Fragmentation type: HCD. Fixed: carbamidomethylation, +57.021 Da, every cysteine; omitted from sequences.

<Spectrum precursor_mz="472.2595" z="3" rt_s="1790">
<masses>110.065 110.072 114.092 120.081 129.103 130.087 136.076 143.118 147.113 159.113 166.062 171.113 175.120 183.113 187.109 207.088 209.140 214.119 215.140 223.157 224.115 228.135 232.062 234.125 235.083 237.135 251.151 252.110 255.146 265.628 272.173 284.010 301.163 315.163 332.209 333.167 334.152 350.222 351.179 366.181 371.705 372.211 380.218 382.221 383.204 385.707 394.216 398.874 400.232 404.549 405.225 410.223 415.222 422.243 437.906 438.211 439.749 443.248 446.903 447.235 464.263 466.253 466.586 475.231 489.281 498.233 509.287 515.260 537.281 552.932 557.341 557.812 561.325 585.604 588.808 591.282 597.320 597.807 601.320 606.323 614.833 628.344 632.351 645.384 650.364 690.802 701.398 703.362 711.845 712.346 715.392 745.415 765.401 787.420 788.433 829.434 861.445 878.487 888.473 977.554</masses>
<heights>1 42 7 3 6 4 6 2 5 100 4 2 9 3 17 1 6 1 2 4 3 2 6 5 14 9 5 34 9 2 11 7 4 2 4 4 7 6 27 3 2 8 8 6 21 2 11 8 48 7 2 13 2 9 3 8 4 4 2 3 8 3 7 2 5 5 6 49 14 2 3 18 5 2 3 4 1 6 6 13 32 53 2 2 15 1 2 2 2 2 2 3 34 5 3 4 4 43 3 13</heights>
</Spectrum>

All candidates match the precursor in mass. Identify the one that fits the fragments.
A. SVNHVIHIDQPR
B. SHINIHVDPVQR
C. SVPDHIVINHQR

Selected: A, SVNHVIHIDQPR.

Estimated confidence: 99%
Fragment matches: 110.072 H immonium | 159.113 a2 | 175.120 y1 | 187.109 b2 | 209.140 int(HV-CO) | 214.119 int(VN) | 223.157 int(IH-CO) | 224.115 int(NH-CO) | 237.135 int(HV) | 251.151 int(IH) | 252.110 int(NH) | 255.146 y2-NH3 | 272.173 y2 | 350.222 int(HVI) | 351.179 int(VNH) | 366.181 int(HID) | 372.211 y9+++ | 382.221 y3-H2O | 383.204 y6++ | 385.707 b7-NH3++ | 394.216 b7++ | 400.232 y3 | 410.223 y10+++ | 438.211 b4 | 439.749 y7++ | 443.248 y11+++ | 464.263 int(NHVI) | 466.253 prec-H2O+++ | 466.586 prec-NH3+++ | 489.281 y8++ | 498.233 y4-NH3 | 509.287 a5 | 515.260 y4 | 537.281 b5 | 557.812 y9++ | 606.323 y10-NH3++ | 614.833 y10++ | 628.344 y5 | 632.351 b6-H2O | 650.364 b6 | 765.401 y6 | 787.420 b7 | 878.487 y7 | 977.554 y8